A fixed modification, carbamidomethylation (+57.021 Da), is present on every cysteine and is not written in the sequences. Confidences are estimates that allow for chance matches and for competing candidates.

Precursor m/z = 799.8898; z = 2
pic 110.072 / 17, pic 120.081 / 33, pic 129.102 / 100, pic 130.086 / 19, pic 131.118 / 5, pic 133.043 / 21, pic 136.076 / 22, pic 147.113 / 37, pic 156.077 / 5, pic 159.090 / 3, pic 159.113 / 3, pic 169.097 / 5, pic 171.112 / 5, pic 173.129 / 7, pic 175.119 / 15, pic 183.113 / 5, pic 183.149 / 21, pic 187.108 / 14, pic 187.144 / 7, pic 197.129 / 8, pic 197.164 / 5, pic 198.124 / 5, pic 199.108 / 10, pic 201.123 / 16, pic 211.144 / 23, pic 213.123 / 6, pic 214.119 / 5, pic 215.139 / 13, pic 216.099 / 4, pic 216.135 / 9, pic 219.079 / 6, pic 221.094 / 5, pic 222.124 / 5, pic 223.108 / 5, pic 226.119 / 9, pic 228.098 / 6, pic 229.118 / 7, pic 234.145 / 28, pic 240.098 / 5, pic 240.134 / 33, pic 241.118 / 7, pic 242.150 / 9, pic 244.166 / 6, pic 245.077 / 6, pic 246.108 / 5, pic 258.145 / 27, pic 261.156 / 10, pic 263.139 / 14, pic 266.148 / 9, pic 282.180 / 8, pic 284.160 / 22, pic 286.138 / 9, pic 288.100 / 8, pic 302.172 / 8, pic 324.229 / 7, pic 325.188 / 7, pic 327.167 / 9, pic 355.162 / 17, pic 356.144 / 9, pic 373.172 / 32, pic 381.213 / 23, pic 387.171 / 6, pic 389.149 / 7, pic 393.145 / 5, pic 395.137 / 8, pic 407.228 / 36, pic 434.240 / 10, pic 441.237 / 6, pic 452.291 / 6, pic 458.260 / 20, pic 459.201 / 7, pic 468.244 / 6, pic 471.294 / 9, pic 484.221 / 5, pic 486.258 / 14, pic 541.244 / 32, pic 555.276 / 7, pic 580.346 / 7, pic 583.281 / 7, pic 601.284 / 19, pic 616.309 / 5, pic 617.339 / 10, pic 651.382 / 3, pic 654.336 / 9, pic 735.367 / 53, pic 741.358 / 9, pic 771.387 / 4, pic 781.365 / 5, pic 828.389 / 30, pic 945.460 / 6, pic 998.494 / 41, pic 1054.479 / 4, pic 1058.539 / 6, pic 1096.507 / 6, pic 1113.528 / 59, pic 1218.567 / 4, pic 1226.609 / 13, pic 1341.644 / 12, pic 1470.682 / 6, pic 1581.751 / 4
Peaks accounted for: 120.081 F immonium, 129.102 y1-H2O, 130.086 y1-NH3, 133.043 C(cam) immonium, 147.113 y1, 171.112 internal GI, 173.129 internal IS-CO, 183.113 internal IS-H2O, 201.123 internal IS, 216.135 y2-H2O, 229.118 internal DI, 234.145 y2, 240.134 b2-H2O, 241.118 b2-NH3, 245.077 internal ED, 258.145 b2, 286.138 internal IN(deam)G, 355.162 b3-H2O, 356.144 b3-NH3, 373.172 b3, 381.213 y3, 395.137 internal CFS, 458.260 a4, 468.244 b4-H2O, 486.258 b4, 541.244 y4, 583.281 b5-H2O, 601.284 b5, 654.336 y5, 741.358 y6, 771.387 b7, 828.389 y7, 945.460 b9, 998.494 y9, 1058.539 b10, 1096.507 y10-NH3, 1113.528 y10, 1218.567 b11, 1226.609 y11, 1341.644 y12, 1470.682 y13
Candidate peptides:
* KEDIN(deam)GISSLCFSK (0.99)
Chemical formula: C68H111N17O25S
Calculated mass: 1597.7658 Da
Precursor error: -0.5 ppm
Explained intensity: 58%
Cleavages seen: 12 of 13
Measured neutral mass: 1597.765 Da

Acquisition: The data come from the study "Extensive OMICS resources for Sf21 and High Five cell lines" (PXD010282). Species in the dataset: Spodoptera frugiperda and Trichoplusia ni. Enzyme: trypsin. The software merged each recognised isotope cluster into one peak at charge 1.